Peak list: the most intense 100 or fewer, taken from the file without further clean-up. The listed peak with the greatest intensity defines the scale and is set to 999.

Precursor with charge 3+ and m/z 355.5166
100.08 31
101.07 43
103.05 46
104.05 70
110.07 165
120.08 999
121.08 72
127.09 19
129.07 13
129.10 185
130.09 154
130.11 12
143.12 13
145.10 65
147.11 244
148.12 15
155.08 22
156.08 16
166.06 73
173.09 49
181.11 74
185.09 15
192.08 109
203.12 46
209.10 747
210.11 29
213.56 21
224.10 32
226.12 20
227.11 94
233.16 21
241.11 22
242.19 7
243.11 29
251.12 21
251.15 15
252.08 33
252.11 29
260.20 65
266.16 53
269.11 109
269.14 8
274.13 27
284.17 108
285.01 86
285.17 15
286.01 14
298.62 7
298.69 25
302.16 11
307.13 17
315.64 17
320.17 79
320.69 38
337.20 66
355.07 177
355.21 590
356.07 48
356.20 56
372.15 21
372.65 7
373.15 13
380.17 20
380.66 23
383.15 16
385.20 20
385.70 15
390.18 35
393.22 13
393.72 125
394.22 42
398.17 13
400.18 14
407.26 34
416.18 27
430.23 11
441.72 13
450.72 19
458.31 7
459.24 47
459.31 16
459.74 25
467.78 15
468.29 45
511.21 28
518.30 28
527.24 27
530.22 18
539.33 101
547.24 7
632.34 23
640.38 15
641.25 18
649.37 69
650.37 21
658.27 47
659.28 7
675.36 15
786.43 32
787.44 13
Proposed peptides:
1. FMHNQFLK (prob. 0.99)
Monoisotopic mass: 1063.5273 Da; Bond coverage: 7 of 7; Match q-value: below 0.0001; Protein's organism: Mus musculus; Measured neutral mass: 1063.528 Da; Order not shown by the fragments: none
Fragment assignments:
  101.07 imm Q
  104.05 imm M
  110.07 imm H
  120.08 imm F
  121.08 imm F M+1
  129.10 y1-18
  130.09 y1-17
  130.11 y1-18 M+1
  147.11 y1
  148.12 y1 M+1
  241.11 internal MH-28
  242.19 y2-18
  243.11 internal NQ
  251.12 a2
  252.11 internal HN
  260.20 y2
  269.11 internal MH
  380.17 internal HNQ
  383.15 internal MHN
  385.20 y6-17^2
  385.70 y6-17^2 M+1
  390.18 internal NQF
  393.72 y6^2
  394.22 y6^2 M+1
  398.17 b3-18
  407.26 y3
  416.18 b3
  450.72 y7-17^2
  459.24 y7^2
  459.74 y7^2 M+1
  511.21 internal MHNQ
  518.30 y4-17
  527.24 internal HNQF
  530.22 b4
  632.34 y5-17
  641.25 b5-17
  649.37 y5
  650.37 y5 M+1
  658.27 b5
  659.28 b5 M+1
  786.43 y6

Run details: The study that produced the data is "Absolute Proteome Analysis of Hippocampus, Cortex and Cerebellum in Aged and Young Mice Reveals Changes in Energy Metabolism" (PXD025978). The sample was taken from Mus musculus. The sample was digested using trypsin. Acquisition: HCD on Q Exactive HF.